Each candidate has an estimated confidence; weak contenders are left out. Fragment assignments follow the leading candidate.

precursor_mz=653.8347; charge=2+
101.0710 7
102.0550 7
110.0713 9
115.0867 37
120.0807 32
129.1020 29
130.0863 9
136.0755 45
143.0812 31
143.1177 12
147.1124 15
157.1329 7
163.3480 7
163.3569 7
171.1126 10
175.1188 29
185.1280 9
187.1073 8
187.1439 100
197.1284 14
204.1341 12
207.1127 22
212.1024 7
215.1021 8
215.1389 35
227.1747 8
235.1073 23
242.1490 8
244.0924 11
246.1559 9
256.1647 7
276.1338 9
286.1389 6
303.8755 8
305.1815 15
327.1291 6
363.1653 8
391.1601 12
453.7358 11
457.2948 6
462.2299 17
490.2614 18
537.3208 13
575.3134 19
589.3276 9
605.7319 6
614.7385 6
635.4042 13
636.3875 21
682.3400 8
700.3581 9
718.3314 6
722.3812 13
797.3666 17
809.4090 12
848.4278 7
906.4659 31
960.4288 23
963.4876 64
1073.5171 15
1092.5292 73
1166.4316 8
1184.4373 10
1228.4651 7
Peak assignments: 102.0550 = Imm-E, 120.0807 = Imm-F, 175.1188 = y1, 187.1439 = a2, 197.1284 = b2-H2O, 215.1389 = b2, 246.1559 = y2, 453.7358 = y8++, 462.2299 = y4, 575.3134 = y5, 722.3812 = y6, 809.4090 = y7, 906.4659 = y8, 963.4876 = y9, 1092.5292 = y10
Ranked matches:
- TLEGPSFLSEAR, almost certain
Chemical formula: C57H91N15O20
Theoretical neutral mass: 1305.6565 Da
Protein: Inactive N-acetylated-alpha-linked acidic dipeptidase-like protein 2 (NAALADL2, Q58DX5)
Measured neutral mass: 1305.655 Da
Probable co-eluting peptide: YALYDASFETK (2+, m/z 654.31): 147.1124 = y1, 235.1073 = b2, 682.3400 = y6, 797.3666 = y7, 960.4288 = y8, 1073.5171 = y9

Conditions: Sample species: Homo sapiens. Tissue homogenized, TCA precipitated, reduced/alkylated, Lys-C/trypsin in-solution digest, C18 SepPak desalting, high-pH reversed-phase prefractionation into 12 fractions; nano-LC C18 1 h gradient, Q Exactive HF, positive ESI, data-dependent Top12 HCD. Recorded for this sample: material: right atrium biopsy; clinical group: mitral valve regurgitation; fraction: 9. Proteins were proteolysed with trypsin. Fragmentation by HCD.